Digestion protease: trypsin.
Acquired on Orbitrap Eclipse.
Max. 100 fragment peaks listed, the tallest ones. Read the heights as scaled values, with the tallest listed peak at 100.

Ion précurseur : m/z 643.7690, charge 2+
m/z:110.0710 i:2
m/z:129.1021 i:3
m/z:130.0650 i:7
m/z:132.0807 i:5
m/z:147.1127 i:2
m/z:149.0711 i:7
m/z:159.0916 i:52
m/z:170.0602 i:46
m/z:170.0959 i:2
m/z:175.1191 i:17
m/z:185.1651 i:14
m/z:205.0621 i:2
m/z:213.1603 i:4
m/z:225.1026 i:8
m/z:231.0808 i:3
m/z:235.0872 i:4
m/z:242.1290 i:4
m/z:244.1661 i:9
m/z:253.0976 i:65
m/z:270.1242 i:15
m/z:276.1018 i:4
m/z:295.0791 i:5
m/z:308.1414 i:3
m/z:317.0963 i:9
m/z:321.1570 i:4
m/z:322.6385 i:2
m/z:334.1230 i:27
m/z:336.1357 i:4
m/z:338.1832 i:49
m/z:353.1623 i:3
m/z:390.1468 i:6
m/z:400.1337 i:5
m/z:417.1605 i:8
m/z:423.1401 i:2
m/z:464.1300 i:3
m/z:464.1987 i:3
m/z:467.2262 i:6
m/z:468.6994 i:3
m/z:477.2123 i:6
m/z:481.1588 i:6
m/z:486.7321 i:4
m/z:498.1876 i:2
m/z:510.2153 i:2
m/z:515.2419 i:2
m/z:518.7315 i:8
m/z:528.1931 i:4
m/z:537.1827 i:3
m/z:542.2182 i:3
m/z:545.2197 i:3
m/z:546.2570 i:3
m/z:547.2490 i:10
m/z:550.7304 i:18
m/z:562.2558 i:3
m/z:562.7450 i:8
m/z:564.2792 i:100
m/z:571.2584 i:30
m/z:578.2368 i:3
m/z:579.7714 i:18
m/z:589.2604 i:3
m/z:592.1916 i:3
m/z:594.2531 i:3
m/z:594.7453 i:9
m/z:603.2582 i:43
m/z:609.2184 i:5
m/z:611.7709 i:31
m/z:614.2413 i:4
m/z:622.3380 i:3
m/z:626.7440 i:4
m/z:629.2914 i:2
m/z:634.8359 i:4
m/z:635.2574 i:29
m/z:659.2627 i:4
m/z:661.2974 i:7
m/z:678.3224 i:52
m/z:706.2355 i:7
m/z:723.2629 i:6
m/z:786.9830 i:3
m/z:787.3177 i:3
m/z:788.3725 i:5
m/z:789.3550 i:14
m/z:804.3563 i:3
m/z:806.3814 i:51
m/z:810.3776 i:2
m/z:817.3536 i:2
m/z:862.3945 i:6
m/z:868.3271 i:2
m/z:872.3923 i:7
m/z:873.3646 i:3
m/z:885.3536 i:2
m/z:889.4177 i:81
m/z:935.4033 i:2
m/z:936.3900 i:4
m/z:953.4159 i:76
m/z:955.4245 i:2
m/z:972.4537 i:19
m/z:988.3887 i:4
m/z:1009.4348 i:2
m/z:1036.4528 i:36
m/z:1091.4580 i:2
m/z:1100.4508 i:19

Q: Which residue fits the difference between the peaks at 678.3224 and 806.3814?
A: The residue matching the gap of 128.0590 is glutamine (Q), residue mass 128.0586.

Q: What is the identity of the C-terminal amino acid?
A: Arginine [R].

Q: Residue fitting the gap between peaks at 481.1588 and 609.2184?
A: The gap is 128.0596, which matches glutamine (Q), residue mass 128.0586.

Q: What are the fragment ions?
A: 175.1191 [y1], 338.1832 [y2], 467.2262 [y3], 564.2792 [y4], 678.3224 [y5], 806.3814 [y6], 953.4159 [y7], 477.2123 [y7²⁺], 1100.4508 [y8], 550.7304 [y8²⁺], 334.1230 [b2], 481.1588 [b3], 609.2184 [b4], 723.2629 [b5], 321.1570 [y2-NH3], 547.2490 [y4-NH3], 661.2974 [y5-NH3], 788.3725 [y6-H2O], 789.3550 [y6-NH3], 889.4177 [y7-CH4SO], 935.4033 [y7-H2O], 936.3900 [y7-NH3], 468.6994 [y7-NH3²⁺], 1036.4528 [y8-CH4SO], 518.7315 [y8-CH4SO²⁺], 542.2182 [y8-NH3²⁺], 270.1242 [b2-CH4SO], 417.1605 [b3-CH4SO], 545.2197 [b4-CH4SO], 592.1916 [b4-NH3], 659.2627 [b5-CH4SO], 706.2355 [b5-NH3], 885.3536 [b7-CH4SO], 611.7709 [precursor-CH4SO²⁺], 635.2574 [precursor-NH3²⁺], 276.1018 [internal-M(+15.99)Q], 295.0791 [internal-M(+15.99)M(+15.99)], 390.1468 [internal-M(+15.99)QN], 423.1401 [internal-M(+15.99)M(+15.99)Q], 537.1827 [internal-M(+15.99)M(+15.99)QN], 159.0916 [W immonium]

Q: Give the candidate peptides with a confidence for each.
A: WM(+15.99)M(+15.99)QNPEYR
Match confidence: 99%

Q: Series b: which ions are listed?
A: b2, b3, b4 and b5.

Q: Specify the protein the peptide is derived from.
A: Protein TIC 40, chloroplastic (TIC40, Q8GT66, Pisum sativum), residues 320 to 328 (not unique: other genes encoding it, 1).

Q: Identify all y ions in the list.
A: y1, y2, y3, y4, y5, y6, y7 and y8.